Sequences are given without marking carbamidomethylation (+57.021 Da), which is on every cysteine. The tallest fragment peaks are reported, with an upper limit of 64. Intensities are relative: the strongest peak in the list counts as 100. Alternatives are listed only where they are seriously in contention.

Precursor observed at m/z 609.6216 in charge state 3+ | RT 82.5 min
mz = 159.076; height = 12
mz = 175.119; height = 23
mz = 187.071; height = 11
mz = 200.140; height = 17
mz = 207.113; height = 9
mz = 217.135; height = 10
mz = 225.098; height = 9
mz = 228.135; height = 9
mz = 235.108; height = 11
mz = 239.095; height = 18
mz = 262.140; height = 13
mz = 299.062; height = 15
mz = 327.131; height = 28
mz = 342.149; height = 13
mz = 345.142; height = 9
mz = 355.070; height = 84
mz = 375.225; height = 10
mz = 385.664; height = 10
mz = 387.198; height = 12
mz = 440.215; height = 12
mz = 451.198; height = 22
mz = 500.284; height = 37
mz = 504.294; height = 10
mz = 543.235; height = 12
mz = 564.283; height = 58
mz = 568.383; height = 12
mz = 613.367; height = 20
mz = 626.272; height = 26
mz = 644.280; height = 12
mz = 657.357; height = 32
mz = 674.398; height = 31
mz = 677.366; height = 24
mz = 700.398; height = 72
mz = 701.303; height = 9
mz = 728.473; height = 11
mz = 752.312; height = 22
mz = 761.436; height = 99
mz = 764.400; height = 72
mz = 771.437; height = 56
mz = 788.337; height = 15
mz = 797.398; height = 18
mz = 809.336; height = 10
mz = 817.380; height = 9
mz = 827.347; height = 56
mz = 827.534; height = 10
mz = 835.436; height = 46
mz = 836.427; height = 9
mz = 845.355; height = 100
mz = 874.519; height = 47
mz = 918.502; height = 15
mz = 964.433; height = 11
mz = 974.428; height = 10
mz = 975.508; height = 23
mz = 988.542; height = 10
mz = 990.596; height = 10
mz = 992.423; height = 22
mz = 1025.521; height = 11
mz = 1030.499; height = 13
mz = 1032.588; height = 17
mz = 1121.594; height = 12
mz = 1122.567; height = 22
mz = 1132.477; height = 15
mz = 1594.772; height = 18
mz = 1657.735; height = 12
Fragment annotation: 175.119 = y_1; 225.098 = b_2; 342.149 = b_8-H2O^2+; 385.664 = b_9-H2O^2+; 387.198 = y_3-CH4SO; 451.198 = y_3; 500.284 = y_4-CH4SO; 543.235 = b_6; 564.283 = y_4; 613.367 = y_5-CH4SO; 626.272 = b_7-H2O; 644.280 = b_7; 677.366 = y_5; 700.398 = y_6-CH4SO; 701.303 = b_8; 764.400 = y_6; 771.437 = y_7-CH4SO; 788.337 = b_9; 827.347 = b_10-H2O; 835.436 = y_7; 845.355 = b_10; 918.502 = y_8-CH4SO; 964.433 = a_11; 992.423 = b_11; 1132.477 = b_13-H2O
Peptide: HSFGGGTGSGFASLLM(+15.99)ER [99%]
Modifications: oxidation on M16; Formula: C78H119N23O26S; Theoretical neutral mass: 1825.8417 Da; Mass error: +0.7 ppm; Matched intensity: 51%; Source protein: Tubulin alpha chain (g.28695, A0A1B6G7P2); Neutral mass: 1825.843 Da

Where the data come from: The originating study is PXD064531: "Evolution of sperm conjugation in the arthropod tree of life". The study traces how sperm conjugation evolved across arthropods and uses comparative proteomics of spermatostyles (sperm conjugate structures) from true bugs to test for molecular convergence with beetles. Spermatostyles pooled from several males were prepared in two replicate samples per species, each split into four gel slices. Sample conditions: organism: Cuerna striata; material: spermatostyles (pooled from several males); extract: SDS-PAGE gel slice, in-gel tryptic digest; fraction: gel slice 2. Proteins were digested with trypsin. Which instrument? Orbitrap Fusion Lumos.